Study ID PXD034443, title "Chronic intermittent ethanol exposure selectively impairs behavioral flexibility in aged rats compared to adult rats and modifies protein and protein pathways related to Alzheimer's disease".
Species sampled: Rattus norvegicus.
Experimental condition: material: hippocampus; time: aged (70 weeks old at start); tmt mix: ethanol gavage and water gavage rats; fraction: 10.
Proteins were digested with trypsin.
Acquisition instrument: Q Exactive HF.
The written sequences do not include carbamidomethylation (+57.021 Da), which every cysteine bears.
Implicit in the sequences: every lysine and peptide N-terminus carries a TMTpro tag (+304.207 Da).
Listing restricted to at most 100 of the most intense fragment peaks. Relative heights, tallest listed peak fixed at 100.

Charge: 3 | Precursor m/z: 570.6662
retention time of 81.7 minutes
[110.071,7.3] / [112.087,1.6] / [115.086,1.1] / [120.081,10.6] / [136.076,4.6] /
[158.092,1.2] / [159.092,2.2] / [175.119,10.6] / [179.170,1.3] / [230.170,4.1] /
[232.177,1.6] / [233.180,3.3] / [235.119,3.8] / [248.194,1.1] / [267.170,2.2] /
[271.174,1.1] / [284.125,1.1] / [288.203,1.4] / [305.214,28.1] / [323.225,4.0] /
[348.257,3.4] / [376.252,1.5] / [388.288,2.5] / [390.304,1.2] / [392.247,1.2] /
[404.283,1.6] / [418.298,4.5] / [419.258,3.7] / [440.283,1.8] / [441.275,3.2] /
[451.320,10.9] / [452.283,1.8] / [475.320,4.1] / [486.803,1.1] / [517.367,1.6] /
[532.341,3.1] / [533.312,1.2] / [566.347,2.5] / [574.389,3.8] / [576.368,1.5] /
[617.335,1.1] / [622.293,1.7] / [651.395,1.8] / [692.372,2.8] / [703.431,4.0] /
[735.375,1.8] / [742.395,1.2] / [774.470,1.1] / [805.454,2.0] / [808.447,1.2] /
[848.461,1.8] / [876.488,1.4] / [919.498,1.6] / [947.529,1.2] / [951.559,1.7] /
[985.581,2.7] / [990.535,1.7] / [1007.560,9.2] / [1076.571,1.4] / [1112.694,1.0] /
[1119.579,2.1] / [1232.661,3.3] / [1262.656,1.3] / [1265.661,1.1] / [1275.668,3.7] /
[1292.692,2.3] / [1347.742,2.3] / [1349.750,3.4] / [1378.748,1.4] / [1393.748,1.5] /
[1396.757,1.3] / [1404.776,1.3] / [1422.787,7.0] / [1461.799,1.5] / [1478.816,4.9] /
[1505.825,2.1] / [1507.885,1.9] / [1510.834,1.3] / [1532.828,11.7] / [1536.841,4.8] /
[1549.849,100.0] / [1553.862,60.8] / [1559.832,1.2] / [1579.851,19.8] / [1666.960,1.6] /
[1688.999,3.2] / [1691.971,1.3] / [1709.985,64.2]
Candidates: not identified
Neutral mass: 1708.977 Da